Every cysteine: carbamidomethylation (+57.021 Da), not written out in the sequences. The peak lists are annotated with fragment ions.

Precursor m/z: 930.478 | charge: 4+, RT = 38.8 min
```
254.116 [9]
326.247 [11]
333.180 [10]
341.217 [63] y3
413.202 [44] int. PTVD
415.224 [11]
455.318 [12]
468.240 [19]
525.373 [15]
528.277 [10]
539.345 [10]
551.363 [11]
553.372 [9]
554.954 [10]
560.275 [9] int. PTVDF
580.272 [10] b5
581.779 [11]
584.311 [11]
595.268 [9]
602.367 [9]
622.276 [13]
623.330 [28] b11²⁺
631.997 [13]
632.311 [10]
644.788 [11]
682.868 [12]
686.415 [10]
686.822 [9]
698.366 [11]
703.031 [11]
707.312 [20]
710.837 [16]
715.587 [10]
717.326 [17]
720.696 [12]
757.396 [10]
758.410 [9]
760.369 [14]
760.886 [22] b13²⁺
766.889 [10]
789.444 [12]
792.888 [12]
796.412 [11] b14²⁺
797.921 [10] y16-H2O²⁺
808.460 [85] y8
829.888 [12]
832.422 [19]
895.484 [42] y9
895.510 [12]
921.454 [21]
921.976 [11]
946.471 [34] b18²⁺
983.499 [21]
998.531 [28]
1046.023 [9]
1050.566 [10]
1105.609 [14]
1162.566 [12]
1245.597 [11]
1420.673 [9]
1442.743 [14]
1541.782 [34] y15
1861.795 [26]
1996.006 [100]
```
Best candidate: TLYSDQKPAQLFQASAAAQSAPTVDFSSPPTATPPK [strong, 90%]
Molecular formula: C166H256N42O55; Calculated mass: 3717.8526 Da; Bond coverage: 9 of 35; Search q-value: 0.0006; Protein's organism: Caulobacter vibrioides; Order not shown by the fragments: T1-D5, Q6-L11, F12-Q13, S15-A18, Q19-A21, P22-S27, P29-T33, P34-K36

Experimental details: The material is from Caulobacter vibrioides NA1000. Conditions of this sample: strain: NA1000; material: whole cells. Protein cleavage by trypsin. What were the spectra measured on? timsTOF Pro.